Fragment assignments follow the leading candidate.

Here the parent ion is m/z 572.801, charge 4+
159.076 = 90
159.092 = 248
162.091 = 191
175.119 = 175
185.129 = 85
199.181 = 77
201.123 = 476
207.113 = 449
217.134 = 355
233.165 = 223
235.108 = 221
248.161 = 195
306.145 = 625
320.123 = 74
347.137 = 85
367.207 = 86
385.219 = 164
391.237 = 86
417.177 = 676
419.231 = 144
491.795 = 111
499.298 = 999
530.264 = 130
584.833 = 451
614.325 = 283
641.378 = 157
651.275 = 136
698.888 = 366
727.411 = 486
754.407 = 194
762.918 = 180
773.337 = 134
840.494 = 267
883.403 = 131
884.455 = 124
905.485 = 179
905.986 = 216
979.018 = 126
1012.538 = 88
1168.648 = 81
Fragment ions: 159.09 is immonium W, 207.11 is a2, 235.11 is b2, 248.16 is y2, 320.12 is FGD internal, 367.21 is y3-H2O, 385.22 is y3, 417.18 is PFGD internal, 491.80 is y8²⁺, 499.30 is VRDK internal, 530.26 is PFGDI internal, 584.83 is y9²⁺, 641.38 is y10²⁺, 651.28 is b6, 698.89 is y11²⁺, 754.41 is y12-NH3²⁺, 762.92 is y12²⁺, 905.49 is y15²⁺, 905.99 is y15²⁺ iso1, 979.02 is y16²⁺, 1168.65 is y9
Candidates, best first:
#1 FSPFGDIQDIWVVRDKHTK, 0.99
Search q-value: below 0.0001
Protein: RNA-binding protein 45 (Rbm45, Q8BHN5)
Protein positions: 45-63
Taxon: Mus musculus

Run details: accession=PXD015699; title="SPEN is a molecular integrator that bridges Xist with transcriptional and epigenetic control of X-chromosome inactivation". Source species: Mus musculus. Nuclear extracts from 50 million cells, sonication and Benzonase digestion, overnight GFP-trap magnetic agarose immunoprecipitation, five washes. Experimental condition: material: nuclear extract; extract: GFP-trap immunoprecipitate. Proteins were cut into peptides with trypsin. Fragmentation: HCD; instrument: Q Exactive HF-X.